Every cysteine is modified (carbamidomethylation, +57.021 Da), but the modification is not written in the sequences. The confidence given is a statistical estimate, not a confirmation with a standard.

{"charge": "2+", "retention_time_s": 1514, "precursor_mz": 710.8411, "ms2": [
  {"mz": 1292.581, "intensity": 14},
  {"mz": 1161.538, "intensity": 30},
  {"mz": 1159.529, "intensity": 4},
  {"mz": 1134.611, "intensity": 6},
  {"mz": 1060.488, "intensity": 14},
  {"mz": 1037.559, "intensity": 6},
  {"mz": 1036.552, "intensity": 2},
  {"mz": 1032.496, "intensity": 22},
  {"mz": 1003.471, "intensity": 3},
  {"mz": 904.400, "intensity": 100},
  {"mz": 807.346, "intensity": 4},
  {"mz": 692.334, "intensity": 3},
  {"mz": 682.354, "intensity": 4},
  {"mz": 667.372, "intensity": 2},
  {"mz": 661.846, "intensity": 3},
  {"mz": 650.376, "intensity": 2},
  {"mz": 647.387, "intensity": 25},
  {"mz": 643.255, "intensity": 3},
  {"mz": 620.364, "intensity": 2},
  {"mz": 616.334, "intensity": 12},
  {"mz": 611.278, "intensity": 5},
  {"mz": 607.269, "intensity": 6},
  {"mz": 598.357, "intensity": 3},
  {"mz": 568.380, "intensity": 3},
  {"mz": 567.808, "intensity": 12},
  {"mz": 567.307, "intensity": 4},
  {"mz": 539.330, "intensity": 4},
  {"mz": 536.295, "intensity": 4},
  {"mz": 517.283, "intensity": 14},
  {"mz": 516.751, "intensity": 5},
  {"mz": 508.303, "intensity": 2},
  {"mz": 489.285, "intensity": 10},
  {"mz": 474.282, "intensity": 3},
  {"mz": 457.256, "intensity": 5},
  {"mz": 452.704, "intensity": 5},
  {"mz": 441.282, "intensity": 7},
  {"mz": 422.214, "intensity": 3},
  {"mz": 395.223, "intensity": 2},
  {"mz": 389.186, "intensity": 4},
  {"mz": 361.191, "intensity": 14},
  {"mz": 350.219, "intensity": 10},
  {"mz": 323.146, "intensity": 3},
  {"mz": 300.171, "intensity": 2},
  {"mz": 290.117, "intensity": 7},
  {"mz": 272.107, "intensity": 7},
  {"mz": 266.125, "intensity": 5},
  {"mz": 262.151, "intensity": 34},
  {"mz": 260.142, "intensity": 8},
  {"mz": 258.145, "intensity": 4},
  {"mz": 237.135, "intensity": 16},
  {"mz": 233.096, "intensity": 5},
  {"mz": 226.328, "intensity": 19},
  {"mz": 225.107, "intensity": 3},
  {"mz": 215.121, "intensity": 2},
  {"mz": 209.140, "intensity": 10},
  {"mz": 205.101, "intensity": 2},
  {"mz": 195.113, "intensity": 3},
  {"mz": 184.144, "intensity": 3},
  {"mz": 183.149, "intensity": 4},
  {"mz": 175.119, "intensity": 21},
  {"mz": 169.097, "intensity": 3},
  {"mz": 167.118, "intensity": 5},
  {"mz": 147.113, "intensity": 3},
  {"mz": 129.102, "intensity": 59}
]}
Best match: KMTGVPAEETDSR
Confidence in the match: 0.99
Monoisotopic mass: 1419.6664 Da
Share of listed intensity explained: 52%
Bond coverage: 9 of 12
Protein match: Oxidation resistance protein 1 (Oxr1, Q4V8B0)
Location: 296-308
Organism: Rattus norvegicus
Measured neutral mass: 1419.668 Da
Assignments: 169.097 [internal PA], 175.119 [y1], 205.101 [internal MT-CO], 233.096 [internal MT], 258.145 [internal TGV], 260.142 [b2], 262.151 [y2], 272.107 [internal MTG-H2O], 290.117 [internal MTG], 361.191 [b3], 389.186 [internal MTGV], 452.704 [y8^2], 489.285 [a5], 517.283 [b5], 607.269 [y5], 643.255 [internal PAEETD], 807.346 [y7], 904.400 [y8], 1003.471 [y9], 1060.488 [y10], 1159.529 [b11], 1161.538 [y11], 1292.581 [y12]

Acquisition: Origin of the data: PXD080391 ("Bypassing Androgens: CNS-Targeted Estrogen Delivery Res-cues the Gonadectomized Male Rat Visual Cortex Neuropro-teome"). organism=Rattus norvegicus. Sample details: strain: Brown Norway; material: visual cortex. Protease: trypsin. Instrument used: Orbitrap Exploris 480.